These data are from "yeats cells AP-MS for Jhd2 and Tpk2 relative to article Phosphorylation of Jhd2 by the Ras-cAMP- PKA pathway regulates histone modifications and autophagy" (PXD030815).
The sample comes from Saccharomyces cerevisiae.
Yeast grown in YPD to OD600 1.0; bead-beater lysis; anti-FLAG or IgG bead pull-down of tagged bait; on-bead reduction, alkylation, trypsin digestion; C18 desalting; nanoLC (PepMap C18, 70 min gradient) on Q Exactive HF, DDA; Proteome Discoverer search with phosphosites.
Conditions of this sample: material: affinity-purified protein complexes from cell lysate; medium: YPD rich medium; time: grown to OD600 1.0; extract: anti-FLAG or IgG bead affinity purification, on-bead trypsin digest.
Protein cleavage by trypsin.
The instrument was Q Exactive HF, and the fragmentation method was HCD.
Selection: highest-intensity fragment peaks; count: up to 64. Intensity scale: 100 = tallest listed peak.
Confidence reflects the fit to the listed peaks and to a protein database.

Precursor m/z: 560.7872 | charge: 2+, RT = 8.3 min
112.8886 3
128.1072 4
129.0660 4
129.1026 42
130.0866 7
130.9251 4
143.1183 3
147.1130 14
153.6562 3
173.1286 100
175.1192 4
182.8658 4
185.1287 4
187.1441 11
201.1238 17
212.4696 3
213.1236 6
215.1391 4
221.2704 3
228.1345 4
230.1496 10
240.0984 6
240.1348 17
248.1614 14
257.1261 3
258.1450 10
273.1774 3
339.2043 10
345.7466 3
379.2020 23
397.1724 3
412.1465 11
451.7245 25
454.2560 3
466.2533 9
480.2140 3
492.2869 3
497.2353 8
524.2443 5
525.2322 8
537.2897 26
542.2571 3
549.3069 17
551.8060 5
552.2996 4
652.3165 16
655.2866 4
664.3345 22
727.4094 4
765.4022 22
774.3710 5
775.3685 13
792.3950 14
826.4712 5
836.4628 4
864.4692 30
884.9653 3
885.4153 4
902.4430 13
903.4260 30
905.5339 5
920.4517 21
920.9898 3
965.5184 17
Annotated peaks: 147.1130 is y1; 248.1614 is y2; 379.2020 is y3; 492.2869 is y4; 549.3069 is y5; 664.3345 is y6; 792.3950 is y7; 920.4517 is y8; 201.1238 is b2; 129.1026 is y1-H2O; 130.0866 is y1-NH3; 230.1496 is y2-H2O; 775.3685 is y7-NH3; 902.4430 is y8-H2O; 903.4260 is y8-NH3; 451.7245 is y8-H2O(2+); 173.1286 is a2; 228.1345 is int. VQ; 257.1261 is int. QQ
Top hit: TVQQDGIMTK (confidence 99%)
Modifications: none
Molecular formula: C46H81N13O17S
Mass error: +0.4 ppm
Bond coverage: 8 of 9
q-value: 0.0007
From protein: Isocitrate dehydrogenase [NADP], mitochondrial (IDP1, P21954)
Protein positions: 383-392
Residues the ladder does not order: T1-V2